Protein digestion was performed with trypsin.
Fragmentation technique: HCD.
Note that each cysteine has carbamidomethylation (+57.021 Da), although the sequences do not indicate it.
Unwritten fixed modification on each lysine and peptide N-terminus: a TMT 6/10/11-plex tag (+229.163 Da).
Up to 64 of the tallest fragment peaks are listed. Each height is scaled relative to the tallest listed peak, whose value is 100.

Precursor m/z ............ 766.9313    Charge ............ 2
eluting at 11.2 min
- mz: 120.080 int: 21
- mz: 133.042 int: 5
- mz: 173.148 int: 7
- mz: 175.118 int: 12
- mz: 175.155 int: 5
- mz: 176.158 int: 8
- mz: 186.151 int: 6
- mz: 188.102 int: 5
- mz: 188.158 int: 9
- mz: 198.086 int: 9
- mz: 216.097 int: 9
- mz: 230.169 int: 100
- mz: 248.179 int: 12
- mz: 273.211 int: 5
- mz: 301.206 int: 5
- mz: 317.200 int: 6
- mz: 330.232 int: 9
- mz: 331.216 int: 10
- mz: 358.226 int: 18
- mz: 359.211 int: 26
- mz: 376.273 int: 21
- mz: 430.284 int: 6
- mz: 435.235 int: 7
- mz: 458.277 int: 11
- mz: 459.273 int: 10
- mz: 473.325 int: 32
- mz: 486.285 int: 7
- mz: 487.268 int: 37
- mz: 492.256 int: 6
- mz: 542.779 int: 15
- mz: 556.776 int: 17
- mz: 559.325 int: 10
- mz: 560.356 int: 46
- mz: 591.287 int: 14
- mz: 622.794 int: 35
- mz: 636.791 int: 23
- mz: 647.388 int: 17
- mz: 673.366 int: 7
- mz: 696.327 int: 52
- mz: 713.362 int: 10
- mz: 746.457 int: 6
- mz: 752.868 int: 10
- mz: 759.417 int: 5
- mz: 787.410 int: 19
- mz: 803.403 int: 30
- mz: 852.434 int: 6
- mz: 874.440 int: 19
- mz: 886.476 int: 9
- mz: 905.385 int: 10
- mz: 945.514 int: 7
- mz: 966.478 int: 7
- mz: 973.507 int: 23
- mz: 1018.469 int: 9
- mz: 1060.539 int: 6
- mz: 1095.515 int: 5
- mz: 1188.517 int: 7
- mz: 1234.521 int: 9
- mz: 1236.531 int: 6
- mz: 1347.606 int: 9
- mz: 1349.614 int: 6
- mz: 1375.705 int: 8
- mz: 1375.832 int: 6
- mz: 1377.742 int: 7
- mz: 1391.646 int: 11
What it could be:
* EVTNNVSSPK [0.99]
Mods: only the fixed ones; Chemical formula: C60[13C]8H115N15[15N]2O22; Precursor mass error: -8.6 ppm; Matched intensity: 40%; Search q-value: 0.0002; Neutral mass: 1531.848 Da; Residues whose order the peaks leave open: none
Peak annotations:
- mz: 120.080 int: 21 ion: n/a
- mz: 133.042 int: 5 ion: n/a
- mz: 173.148 int: 7 ion: n/a
- mz: 175.118 int: 12 ion: n/a
- mz: 175.155 int: 5 ion: n/a
- mz: 176.158 int: 8 ion: n/a
- mz: 186.151 int: 6 ion: n/a
- mz: 188.102 int: 5 ion: n/a
- mz: 188.158 int: 9 ion: n/a
- mz: 198.086 int: 9 ion: n/a
- mz: 216.097 int: 9 ion: n/a
- mz: 230.169 int: 100 ion: whole tag
- mz: 248.179 int: 12 ion: n/a
- mz: 273.211 int: 5 ion: n/a
- mz: 301.206 int: 5 ion: n/a
- mz: 317.200 int: 6 ion: n/a
- mz: 330.232 int: 9 ion: n/a
- mz: 331.216 int: 10 ion: a1
- mz: 358.226 int: 18 ion: n/a
- mz: 359.211 int: 26 ion: b1
- mz: 376.273 int: 21 ion: y1
- mz: 430.284 int: 6 ion: a2
- mz: 435.235 int: 7 ion: n/a
- mz: 458.277 int: 11 ion: b2
- mz: 459.273 int: 10 ion: n/a
- mz: 473.325 int: 32 ion: y2
- mz: 486.285 int: 7 ion: n/a
- mz: 487.268 int: 37 ion: n/a
- mz: 492.256 int: 6 ion: n/a
- mz: 542.779 int: 15 ion: n/a
- mz: 556.776 int: 17 ion: n/a
- mz: 559.325 int: 10 ion: b3
- mz: 560.356 int: 46 ion: y3
- mz: 591.287 int: 14 ion: n/a
- mz: 622.794 int: 35 ion: n/a
- mz: 636.791 int: 23 ion: n/a
- mz: 647.388 int: 17 ion: y4
- mz: 673.366 int: 7 ion: b4
- mz: 696.327 int: 52 ion: n/a
- mz: 713.362 int: 10 ion: n/a
- mz: 746.457 int: 6 ion: y5
- mz: 752.868 int: 10 ion: n/a
- mz: 759.417 int: 5 ion: a5
- mz: 787.410 int: 19 ion: b5
- mz: 803.403 int: 30 ion: n/a
- mz: 852.434 int: 6 ion: n/a
- mz: 874.440 int: 19 ion: n/a
- mz: 886.476 int: 9 ion: b6
- mz: 905.385 int: 10 ion: n/a
- mz: 945.514 int: 7 ion: a7
- mz: 966.478 int: 7 ion: n/a
- mz: 973.507 int: 23 ion: b7
- mz: 1018.469 int: 9 ion: n/a
- mz: 1060.539 int: 6 ion: b8
- mz: 1095.515 int: 5 ion: n/a
- mz: 1188.517 int: 7 ion: n/a
- mz: 1234.521 int: 9 ion: n/a
- mz: 1236.531 int: 6 ion: n/a
- mz: 1347.606 int: 9 ion: n/a
- mz: 1349.614 int: 6 ion: n/a
- mz: 1375.705 int: 8 ion: n/a
- mz: 1375.832 int: 6 ion: n/a
- mz: 1377.742 int: 7 ion: n/a
- mz: 1391.646 int: 11 ion: n/a